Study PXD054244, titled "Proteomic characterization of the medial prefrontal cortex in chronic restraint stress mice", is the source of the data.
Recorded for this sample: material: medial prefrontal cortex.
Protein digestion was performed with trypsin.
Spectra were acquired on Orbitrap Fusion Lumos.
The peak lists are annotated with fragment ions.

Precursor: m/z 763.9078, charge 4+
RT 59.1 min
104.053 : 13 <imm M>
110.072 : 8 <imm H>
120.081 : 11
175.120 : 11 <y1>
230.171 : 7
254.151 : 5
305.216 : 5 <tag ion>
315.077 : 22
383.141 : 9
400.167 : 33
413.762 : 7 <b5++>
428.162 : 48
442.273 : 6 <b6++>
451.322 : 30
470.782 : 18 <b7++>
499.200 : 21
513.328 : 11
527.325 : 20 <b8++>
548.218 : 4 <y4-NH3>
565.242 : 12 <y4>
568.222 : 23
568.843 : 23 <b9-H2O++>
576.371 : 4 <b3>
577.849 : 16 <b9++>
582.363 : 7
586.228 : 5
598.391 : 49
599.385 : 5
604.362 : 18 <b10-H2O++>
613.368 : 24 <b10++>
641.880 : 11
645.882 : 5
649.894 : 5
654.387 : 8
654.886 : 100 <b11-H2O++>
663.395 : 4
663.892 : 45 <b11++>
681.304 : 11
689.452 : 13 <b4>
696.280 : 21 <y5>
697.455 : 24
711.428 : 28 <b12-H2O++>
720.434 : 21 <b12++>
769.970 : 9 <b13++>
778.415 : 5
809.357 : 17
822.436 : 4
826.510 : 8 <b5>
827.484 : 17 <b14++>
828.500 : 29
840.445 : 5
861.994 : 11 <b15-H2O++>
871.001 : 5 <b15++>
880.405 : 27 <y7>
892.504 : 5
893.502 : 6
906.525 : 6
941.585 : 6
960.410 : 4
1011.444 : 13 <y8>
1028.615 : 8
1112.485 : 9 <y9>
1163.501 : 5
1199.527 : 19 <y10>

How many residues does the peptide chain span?
It contains 26 residues.

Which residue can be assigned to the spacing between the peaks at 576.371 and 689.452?
Peak-to-peak difference 113.081; matches leucine or isoleucine (L/I), residue mass 113.084.

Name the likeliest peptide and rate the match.
  [TMTpro]-LGTLHGGLTATLVDSISTMALMC[Carbamidomethyl]TER | 0.90

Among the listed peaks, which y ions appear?
y1, y4, y5, y7, y8, y9 and y10.

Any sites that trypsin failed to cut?
Missed sites: 0.

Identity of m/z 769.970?
The peak at m/z 769.970 is assigned to b13++, which represents the first 13 residues (LGTLHGGLTATLV), charge 2+.